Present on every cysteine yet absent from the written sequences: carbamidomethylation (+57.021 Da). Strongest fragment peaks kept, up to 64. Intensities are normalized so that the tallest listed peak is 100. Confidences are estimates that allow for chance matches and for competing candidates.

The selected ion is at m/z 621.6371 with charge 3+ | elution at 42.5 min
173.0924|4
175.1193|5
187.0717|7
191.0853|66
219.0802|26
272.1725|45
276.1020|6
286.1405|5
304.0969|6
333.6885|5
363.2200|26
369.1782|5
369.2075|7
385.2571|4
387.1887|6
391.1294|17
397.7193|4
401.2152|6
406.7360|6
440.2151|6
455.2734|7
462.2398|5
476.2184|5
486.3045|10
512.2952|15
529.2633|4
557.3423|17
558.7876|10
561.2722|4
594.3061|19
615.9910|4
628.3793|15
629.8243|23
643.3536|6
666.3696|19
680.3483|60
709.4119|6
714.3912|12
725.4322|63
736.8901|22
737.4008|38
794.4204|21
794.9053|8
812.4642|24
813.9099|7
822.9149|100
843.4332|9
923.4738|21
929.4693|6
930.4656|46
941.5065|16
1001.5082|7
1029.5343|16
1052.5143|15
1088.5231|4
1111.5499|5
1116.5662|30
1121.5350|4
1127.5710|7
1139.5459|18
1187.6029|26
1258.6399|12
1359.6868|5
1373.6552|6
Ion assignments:
m/z 822.9149: y16^2
m/z 191.0853: a2
m/z 680.3483: y13^2
m/z 930.4656: y8
m/z 272.1725: y2
m/z 1116.5662: y10
m/z 1187.6029: y11
m/z 219.0802: b2
m/z 629.8243: y12^2
m/z 736.8901: y14^2
m/z 594.3061: y11^2
m/z 391.1294: b4
m/z 1029.5343: y9
m/z 1258.6399: y12
m/z 714.3912: y6
m/z 558.7876: y10^2
m/z 843.4332: y7
m/z 813.9099: y16-H2O^2
m/z 643.3536: y5
m/z 401.2152: y3
m/z 387.1887: internal GDIT
m/z 276.1020: b3
m/z 304.0969: internal MGD
m/z 1359.6868: y13
m/z 286.1405: internal GDI
m/z 175.1193: y1
m/z 173.0924: internal TA
Possible peptides: {"SMGDITAASVSEANKEPR": "99%"}
Modified residues: none; Molecular formula: C75H127N23O30S; Calculated monoisotopic mass: 1861.8840 Da; Precursor mass error: +2.9 ppm; Cleavages seen: 15 of 17; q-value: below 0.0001; Residues whose order the peaks leave open: S1-M2, N14-K15
Looks chimeric with: RGLGAGPGAGEESPAATLPR (3+), giving y3 385.2571, b5 455.2734, y4 486.3045, b6 512.2952, y5 557.3423, y6 628.3793, b8 666.3696, y7 725.4322, y8 812.4642, b11 923.4738, y9 941.5065, b12 1052.5143, y11 1127.5710, b13 1139.5459

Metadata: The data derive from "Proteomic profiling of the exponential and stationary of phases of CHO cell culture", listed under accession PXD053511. Species sampled: Cricetulus griseus. Sample details: strain: CHO-K1GS (non-antibody producing); material: cell pellet; medium: CD FortiCHO with 4 mM L-glutamine; treatment: cycloheximide before harvest; dose: 100 µg/ml for 5 min; time: 96 h (exponential phase). The peptides come from proteins digested with trypsin. Peptides were fragmented with HCD and the spectra were recorded on Orbitrap Eclipse.